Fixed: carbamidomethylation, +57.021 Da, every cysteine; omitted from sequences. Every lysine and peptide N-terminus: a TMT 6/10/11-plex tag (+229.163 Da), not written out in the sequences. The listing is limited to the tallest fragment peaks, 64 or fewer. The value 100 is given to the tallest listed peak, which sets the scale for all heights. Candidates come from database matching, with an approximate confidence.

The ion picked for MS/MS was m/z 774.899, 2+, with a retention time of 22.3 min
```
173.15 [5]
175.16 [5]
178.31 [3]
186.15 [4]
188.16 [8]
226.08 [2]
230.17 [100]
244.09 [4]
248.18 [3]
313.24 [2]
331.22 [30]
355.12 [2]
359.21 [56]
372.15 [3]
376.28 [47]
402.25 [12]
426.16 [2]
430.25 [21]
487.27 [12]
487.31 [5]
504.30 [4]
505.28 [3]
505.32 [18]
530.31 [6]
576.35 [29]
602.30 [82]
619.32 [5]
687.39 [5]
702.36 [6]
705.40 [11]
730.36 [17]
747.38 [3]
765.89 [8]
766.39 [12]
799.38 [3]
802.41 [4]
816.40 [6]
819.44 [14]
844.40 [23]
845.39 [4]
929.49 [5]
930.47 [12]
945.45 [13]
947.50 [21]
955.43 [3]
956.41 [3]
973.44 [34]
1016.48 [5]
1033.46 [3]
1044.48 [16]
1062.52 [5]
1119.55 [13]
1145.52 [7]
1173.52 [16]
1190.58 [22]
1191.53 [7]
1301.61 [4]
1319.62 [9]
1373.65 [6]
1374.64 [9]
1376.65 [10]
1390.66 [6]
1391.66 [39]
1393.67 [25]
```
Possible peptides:
#1 EAGDQNEAEK (confidence 99%)
Elemental formula: C58[13C]8H107N15[15N]2O25
Calculated mass: 1547.7833 Da
Share of listed intensity explained: 79%
Observed mass: 1547.783 Da
Stretches of unproven order: none
Fragment annotation:
- tag ion, 230.17
- b(4), 602.30
- b(1), 359.21
- y(1), 376.28
- b(7), 973.44
- a(1), 331.22
- y(3), 576.35
- b(6), 844.40
- y(9), 1190.58
- y(6), 947.50
- b(2), 430.25
- y(2), 505.32
- b(5), 730.36
- b(8), 1044.48
- b(9), 1173.52
- y(5), 819.44
- a(7), 945.45
- y(8), 1119.55
- y(6)-NH3, 930.47
- a(2), 402.25
- prec-NH3^2, 766.39
- b(3), 487.27
- y(4), 705.40
- prec-H2O^2, 765.89
- a(9), 1145.52
- a(6), 816.40
- a(5), 702.36
- a(8), 1016.48
- y(7), 1062.52
- y(6)-H2O, 929.49
- y(4)-H2O, 687.39
- y(2)-H2O, 487.31
- int DQ, 244.09
- y(5)-NH3, 802.41
- b(7)-H2O, 955.43
- b(7)-NH3, 956.41
- int QNE, 372.15

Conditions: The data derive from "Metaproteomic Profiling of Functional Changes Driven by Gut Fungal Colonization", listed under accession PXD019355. The analysed material came from Mus musculus. The sample: material: jejunal tissue. The peptides come from proteins digested with trypsin. How were the spectra acquired? On Orbitrap Fusion Lumos, using HCD.